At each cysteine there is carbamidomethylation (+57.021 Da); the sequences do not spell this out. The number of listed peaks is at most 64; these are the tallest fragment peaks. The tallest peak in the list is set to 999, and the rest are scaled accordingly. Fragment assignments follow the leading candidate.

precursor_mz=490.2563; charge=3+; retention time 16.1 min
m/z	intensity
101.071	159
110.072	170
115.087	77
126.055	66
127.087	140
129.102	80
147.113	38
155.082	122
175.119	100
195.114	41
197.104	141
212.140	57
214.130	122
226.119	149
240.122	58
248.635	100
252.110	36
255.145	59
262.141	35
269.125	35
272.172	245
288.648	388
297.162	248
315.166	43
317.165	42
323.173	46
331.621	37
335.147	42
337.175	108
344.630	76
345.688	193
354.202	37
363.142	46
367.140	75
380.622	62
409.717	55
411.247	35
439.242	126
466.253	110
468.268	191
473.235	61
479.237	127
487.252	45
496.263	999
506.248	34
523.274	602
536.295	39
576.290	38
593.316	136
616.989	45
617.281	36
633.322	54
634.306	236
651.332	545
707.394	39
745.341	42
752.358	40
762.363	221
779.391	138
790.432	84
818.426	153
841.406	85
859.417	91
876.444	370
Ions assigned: imm(Q) at 101.07 | imm(H) at 110.07 | int. GP-CO at 127.09 | int. GP at 155.08 | y1 at 175.12 | int. PP at 195.11 | b2-NH3 at 197.10 | b2 at 214.13 | int. PQ at 226.12 | b5-NH3^2+ at 240.12 | b5^2+ at 248.64 | int. GGH at 252.11 | y2-NH3 at 255.15 | y5^2+ at 262.14 | y2 at 272.17 | b6-NH3^2+ at 288.65 | b6^2+ at 297.16 | int. PPQ at 323.17 | b7-NH3^2+ at 337.18 | b7^2+ at 345.69 | b8^2+ at 409.72 | a4 at 411.25 | b4 at 439.24 | y4 at 466.25 | a5 at 468.27 | b5-NH3 at 479.24 | y9^2+ at 487.25 | b5 at 496.26 | y5-NH3 at 506.25 | y5 at 523.27 | b6-NH3 at 576.29 | b6 at 593.32 | y6-NH3 at 634.31 | y6 at 651.33 | y7-NH3 at 762.36 | y7 at 779.39 | a8 at 790.43 | b8 at 818.43 | y8-NH3 at 859.42 | y8 at 876.44
ID: GRPQGPPQQGGHPR
Confidence: very high, 99%
Calculated mass: 1467.7443 Da | Matched intensity: 85% | Order not fixed by the main ion series: G1-R2, P3-Q4, G11-H12

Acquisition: Sample source (organism): Homo sapiens. Recorded for this sample: material: stimulated saliva; extract: LysC and trypsin digest; method: nano-LC C18 reversed phase, Q Exactive HF, top12 DDA HCD. The fragmentation method was HCD.